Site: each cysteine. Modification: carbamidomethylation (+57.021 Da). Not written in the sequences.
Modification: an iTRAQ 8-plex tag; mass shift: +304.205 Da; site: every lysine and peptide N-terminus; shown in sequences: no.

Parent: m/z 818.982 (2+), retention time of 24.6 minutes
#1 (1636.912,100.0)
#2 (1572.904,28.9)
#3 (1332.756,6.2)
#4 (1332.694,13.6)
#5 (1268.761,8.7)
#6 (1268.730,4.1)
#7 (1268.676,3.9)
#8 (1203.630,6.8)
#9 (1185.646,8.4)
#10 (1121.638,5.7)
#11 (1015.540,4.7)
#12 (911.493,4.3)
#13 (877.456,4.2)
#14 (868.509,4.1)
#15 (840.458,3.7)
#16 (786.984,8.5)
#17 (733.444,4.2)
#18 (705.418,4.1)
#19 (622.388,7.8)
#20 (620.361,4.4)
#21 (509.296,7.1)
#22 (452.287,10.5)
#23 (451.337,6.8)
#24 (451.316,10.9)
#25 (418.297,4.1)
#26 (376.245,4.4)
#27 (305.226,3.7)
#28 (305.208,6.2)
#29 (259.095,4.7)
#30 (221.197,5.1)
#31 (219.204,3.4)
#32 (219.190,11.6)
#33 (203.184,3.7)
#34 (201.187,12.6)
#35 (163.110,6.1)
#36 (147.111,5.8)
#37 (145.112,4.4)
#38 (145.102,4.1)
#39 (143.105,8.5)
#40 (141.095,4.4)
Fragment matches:
451.32	y1+
868.51	y5+
1015.54	y6+
1185.65	y8+
452.29	b1+
509.30	b2+
622.39	b3+
840.46	b5+
911.49	b6+
705.42	b4-CH4SO+
Peptide matches: {"FGLM(ox)AAQFK": "99%"}
Mods: oxidation on M4
Share of listed intensity explained: 18%
Observed mass: 1635.949 Da

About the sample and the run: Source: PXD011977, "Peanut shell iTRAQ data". The biological material was derived from Arachis hypogaea. Recorded for this sample: run type: fraction series; material: shell; extract: high-pH reversed-phase peptide fraction; itraq channels: mixed treatment conditions. Digested with trypsin. Run on TripleTOF 5600.